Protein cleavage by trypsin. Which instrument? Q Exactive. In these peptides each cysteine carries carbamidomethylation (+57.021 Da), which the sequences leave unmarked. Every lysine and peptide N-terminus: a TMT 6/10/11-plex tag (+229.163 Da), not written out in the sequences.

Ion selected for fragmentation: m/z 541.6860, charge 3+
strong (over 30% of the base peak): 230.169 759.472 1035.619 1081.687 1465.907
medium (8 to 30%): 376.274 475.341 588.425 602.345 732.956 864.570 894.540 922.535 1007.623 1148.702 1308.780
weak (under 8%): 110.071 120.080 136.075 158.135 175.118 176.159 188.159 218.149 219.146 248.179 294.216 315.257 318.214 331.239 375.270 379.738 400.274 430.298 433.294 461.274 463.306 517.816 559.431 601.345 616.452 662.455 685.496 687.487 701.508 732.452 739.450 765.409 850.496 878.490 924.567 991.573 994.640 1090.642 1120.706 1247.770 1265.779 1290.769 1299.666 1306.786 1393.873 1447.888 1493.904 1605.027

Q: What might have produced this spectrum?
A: KGDYIIVK
Chance of being right: 99%

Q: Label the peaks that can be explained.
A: b3 (759.472) | tag ion (230.169) | b5 (1035.619) | b4 (922.535) | y1 (376.274) | b6 (1148.702) | y2 (475.341) | a5 (1007.623) | y3 (588.425) | y5 (864.570) | a4 (894.540) | y4 (701.508) | b7 (1247.770) | a6 (1120.706) | Imm-Y (136.075) | a1 (559.431) | b1 2+ (294.216) | a2 (616.452)

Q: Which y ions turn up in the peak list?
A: y1, y2, y3, y4 and y5.